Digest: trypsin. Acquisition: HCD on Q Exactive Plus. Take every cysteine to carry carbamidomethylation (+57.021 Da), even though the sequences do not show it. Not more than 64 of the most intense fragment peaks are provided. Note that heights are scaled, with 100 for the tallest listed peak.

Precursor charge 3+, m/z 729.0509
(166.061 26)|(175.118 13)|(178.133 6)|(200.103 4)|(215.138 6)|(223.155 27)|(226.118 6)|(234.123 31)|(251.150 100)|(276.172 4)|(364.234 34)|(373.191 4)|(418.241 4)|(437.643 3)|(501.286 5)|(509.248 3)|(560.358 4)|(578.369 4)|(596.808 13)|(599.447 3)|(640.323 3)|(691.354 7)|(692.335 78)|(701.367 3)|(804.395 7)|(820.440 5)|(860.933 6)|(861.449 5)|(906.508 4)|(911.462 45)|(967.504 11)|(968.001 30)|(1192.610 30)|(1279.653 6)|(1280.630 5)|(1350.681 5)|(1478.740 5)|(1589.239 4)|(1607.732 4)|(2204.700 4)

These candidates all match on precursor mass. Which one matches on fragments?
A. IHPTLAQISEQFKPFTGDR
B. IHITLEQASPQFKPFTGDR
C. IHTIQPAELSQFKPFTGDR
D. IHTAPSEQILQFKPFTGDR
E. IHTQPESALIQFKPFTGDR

IHITLEQASPQFKPFTGDR, listed as B.

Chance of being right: 0.99
Fragment assignments: 175.118 [y1]; 200.103 [int. QA]; 215.138 [int. IT]; 223.155 [a2]; 226.118 [int. PQ]; 251.150 [b2]; 276.172 [int. FK]; 364.234 [b3]; 418.241 [b7++]; 501.286 [int. PQFK]; 560.358 [b5-H2O]; 578.369 [b5]; 596.808 [y10++]; 640.323 [y11++]; 691.354 [y18+++]; 692.335 [y6]; 804.395 [y14++]; 820.440 [y7]; 860.933 [y15++]; 906.508 [b8]; 911.462 [y16++]; 967.504 [y8]; 968.001 [y17++]; 1192.610 [y10]; 1279.653 [y11]; 1350.681 [y12]; 1478.740 [y13]